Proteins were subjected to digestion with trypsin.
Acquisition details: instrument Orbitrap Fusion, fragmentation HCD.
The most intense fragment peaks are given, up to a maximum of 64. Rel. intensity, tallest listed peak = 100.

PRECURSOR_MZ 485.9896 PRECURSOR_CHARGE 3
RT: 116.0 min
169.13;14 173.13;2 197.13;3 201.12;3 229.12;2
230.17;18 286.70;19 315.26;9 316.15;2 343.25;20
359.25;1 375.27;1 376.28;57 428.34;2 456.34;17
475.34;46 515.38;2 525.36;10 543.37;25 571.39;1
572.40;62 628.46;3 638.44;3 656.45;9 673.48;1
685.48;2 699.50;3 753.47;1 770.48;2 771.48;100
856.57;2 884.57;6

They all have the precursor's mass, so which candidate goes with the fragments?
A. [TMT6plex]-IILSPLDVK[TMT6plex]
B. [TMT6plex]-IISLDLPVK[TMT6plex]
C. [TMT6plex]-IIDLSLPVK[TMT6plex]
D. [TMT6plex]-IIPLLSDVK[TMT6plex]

It's B: [TMT6plex]-IISLDLPVK[TMT6plex].

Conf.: confident, 99%
Ions assigned: y1 376.28; y2 475.34; y3 572.40; y3++ 286.70; y4 685.48; b1 343.25; b2 456.34; b3 543.37; b4 656.45; b5 771.48; b6 884.57; y1-NH3 359.25; b3-H2O 525.36; b4-H2O 638.44; b5-H2O 753.47; a1 315.26; a2 428.34; a3 515.38; a4 628.46; a6 856.57; int(PV-CO) 169.13; int(IS-CO) 173.13; int(PV) 197.13; int(IS) 201.12; int(LD) 229.12; int(SLD) 316.15; tag ion 230.17